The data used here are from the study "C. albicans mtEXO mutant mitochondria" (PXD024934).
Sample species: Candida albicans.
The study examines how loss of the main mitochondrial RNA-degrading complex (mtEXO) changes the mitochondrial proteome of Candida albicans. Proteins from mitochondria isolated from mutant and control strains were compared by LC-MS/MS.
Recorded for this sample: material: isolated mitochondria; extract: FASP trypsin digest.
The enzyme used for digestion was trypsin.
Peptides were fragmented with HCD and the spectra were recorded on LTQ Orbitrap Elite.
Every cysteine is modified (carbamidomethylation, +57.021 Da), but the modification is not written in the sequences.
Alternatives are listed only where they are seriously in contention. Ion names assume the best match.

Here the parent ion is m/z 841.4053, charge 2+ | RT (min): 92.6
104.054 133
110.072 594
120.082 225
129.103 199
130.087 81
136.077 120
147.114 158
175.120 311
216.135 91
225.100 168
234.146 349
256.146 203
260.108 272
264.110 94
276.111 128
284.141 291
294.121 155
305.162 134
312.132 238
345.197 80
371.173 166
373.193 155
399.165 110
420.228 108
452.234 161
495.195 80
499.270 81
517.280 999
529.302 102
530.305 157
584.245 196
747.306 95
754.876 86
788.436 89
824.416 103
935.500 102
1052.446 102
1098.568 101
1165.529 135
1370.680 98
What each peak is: 147.114 -> y1+, 234.146 -> y2+, 420.228 -> y3+, 517.280 -> y4+, 788.436 -> y7+, 935.500 -> y8+, 1098.568 -> y9+, 1370.680 -> y12+, 312.132 -> b3+, 399.165 -> b4+, 584.245 -> b6+, 747.306 -> b7+, 1052.446 -> b10+, 1165.529 -> b11+, 129.103 -> y1-H2O+, 130.087 -> y1-NH3+, 216.135 -> y2-H2O+, 499.270 -> y4-H2O+, 294.121 -> b3-H2O+, 495.195 -> b5-H2O+, 284.141 -> a3+, 371.173 -> a4+, 225.100 -> internal SH, 110.072 -> imm(H), 120.082 -> imm(F), 136.077 -> imm(Y)
Top hit: SSHSNAYFTGLPWSK 99%
PTMs: none; Chemical formula: C77H108N20O23; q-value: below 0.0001; Organism: Candida albicans; Order not shown by the fragments: S1-H3, N5-A6, T9-G10